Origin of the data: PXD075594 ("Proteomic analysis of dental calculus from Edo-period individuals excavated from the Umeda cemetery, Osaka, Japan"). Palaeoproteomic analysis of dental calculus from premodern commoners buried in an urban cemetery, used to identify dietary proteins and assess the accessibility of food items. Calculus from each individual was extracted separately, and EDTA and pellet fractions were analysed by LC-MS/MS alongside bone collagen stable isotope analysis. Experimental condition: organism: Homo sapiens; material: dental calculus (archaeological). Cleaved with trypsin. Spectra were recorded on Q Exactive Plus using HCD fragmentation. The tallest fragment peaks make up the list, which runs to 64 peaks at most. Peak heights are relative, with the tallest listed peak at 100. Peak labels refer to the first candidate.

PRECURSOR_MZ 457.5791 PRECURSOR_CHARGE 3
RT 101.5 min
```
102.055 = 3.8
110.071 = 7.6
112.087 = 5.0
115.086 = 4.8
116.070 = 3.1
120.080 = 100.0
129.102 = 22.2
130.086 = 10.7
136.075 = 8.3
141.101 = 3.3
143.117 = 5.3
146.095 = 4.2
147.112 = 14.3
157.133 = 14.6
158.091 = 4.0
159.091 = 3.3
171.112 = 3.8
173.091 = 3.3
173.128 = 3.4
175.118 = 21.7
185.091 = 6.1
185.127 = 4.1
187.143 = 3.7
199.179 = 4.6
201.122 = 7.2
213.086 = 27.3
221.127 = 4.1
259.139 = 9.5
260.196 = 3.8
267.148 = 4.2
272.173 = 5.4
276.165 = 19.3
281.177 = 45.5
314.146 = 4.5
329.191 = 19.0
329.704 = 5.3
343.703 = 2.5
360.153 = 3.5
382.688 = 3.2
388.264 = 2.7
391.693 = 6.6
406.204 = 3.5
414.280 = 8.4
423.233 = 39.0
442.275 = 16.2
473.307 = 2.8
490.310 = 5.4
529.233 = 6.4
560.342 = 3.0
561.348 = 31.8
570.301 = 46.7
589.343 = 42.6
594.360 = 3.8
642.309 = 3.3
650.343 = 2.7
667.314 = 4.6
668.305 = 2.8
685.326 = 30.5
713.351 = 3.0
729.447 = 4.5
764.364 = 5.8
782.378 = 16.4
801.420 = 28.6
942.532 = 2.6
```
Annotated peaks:
  120.080 immonium F
  570.301 y4
  589.343 b5
  423.233 y3
  561.348 a5
  685.326 y5
  801.420 b7
  213.086 PD internal
  175.118 y1
  276.165 y2
  329.191 b3
  782.378 y6
  442.275 b4
  259.139 y2-NH3
  414.280 a4
  391.693 y6 2+
  185.091 PD-CO internal
  764.364 y6-H2O
  112.087 immonium R-NH3
  667.314 y5-H2O
  158.091 y1-NH3
  360.153 FPD internal
  406.204 y3-NH3
  173.091 b2
  382.688 y6-H2O 2+
  668.305 y5-NH3
  650.343 y10 2+
  343.703 b6 2+
First choice: ATRLFPDFFTR 99%
Mods: none; Mass error: +0.9 ppm; Bond coverage: 10 of 10; Termini: one end was not made by the enzyme